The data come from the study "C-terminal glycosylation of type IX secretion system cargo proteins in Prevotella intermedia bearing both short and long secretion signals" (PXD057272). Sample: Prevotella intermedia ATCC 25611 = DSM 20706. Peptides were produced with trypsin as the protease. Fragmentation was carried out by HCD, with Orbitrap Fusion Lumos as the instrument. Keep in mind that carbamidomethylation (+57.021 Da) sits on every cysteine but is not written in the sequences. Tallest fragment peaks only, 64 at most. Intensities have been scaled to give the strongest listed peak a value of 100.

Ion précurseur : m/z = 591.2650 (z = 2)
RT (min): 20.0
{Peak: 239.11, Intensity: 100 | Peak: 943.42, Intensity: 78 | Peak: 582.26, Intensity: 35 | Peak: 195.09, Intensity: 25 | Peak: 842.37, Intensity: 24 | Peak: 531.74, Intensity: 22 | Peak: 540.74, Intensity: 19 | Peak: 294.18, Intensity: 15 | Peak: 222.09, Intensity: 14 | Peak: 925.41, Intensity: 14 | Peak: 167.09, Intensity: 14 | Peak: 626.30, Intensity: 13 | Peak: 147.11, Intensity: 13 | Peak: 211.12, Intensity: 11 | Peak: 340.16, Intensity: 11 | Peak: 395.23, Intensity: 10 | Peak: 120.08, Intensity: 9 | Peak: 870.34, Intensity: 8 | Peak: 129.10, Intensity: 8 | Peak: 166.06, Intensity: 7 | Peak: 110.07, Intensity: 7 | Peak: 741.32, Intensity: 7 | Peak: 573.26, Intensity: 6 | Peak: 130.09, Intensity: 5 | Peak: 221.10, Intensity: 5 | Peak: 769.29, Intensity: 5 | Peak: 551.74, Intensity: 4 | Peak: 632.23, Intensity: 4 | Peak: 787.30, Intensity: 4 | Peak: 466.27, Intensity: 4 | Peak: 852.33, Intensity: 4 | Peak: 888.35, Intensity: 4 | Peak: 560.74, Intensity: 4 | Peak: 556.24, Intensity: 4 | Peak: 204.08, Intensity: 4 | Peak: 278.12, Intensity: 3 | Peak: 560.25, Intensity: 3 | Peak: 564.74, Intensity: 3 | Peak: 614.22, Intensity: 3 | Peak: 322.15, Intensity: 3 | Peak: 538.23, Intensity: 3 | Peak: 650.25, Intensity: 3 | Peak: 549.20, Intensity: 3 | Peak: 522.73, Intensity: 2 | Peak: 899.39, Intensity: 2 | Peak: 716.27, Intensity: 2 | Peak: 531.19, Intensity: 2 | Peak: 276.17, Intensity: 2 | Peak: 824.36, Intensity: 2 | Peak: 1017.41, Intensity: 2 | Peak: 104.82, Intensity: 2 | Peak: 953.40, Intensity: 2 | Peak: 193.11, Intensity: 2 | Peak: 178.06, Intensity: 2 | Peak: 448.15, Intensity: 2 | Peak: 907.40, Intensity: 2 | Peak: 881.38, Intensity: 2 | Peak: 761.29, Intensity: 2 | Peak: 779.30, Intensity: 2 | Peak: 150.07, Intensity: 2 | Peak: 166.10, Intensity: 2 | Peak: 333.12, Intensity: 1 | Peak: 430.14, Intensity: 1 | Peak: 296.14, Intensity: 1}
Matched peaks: {"147.11": "y1", "294.18": "y2", "395.23": "y3", "466.27": "y4", "626.30": "y5", "741.32": "y6", "842.37": "y7", "943.42": "y8", "540.74": "y9^2+", "239.11": "b2", "340.16": "b3", "556.24": "b5", "716.27": "b6", "787.30": "b7", "888.35": "b8", "129.10": "y1-H2O", "130.09": "y1-NH3", "276.17": "y2-H2O", "824.36": "y7-H2O", "925.41": "y8-H2O", "531.74": "y9-H2O^2+", "221.10": "b2-H2O", "322.15": "b3-H2O", "538.23": "b5-H2O", "769.29": "b7-H2O", "870.34": "b8-H2O", "1017.41": "b9-H2O", "211.12": "a2", "582.26": "p-H2O^2+", "333.12": "CAT internal", "448.15": "TDCA internal", "110.07": "immonium H", "120.08": "immonium F"}
Ranked matches:
1. THTTDCATFK (secure, 99%)
Modifications: only the fixed ones
Calculated monoisotopic mass: 1180.5183 Da
Precursor error: -2.4 ppm
Intensity explained: 77%
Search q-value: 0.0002
Precursor neutral mass: 1180.515 Da
Residues whose order the peaks leave open: none